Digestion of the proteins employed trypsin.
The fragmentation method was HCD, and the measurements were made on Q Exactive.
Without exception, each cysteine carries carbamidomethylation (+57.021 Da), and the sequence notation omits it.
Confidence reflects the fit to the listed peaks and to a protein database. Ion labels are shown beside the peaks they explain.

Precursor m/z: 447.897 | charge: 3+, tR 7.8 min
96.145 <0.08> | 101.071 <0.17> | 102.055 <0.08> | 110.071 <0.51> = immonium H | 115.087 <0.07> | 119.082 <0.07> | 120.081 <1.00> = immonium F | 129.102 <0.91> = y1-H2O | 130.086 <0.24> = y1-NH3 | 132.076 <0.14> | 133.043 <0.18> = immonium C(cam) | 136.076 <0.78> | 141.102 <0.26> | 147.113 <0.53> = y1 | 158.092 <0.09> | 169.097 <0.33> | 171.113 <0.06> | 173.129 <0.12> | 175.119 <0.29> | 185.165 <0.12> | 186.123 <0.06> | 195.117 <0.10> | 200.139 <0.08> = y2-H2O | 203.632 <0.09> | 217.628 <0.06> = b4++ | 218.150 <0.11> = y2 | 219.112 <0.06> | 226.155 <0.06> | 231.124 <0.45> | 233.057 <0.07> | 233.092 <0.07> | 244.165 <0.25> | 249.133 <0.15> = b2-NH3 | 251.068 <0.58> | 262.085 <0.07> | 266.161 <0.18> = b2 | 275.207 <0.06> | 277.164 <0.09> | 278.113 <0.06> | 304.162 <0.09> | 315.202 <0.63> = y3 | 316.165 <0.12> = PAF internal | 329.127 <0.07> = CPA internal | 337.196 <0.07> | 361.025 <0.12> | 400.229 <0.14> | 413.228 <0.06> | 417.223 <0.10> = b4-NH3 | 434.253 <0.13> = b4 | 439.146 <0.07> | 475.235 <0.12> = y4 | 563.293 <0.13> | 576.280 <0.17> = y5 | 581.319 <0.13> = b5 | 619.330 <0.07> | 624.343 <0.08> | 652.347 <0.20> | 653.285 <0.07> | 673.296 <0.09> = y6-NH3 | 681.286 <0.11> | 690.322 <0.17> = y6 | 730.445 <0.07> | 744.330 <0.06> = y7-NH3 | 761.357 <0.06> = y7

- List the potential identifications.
  KHPAFANTCPAK, 99%

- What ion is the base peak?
  The signal at m/z 120.081 corresponds to immonium F, namely the immonium ion of phenylalanine.

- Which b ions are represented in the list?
  b2, b4 and b5.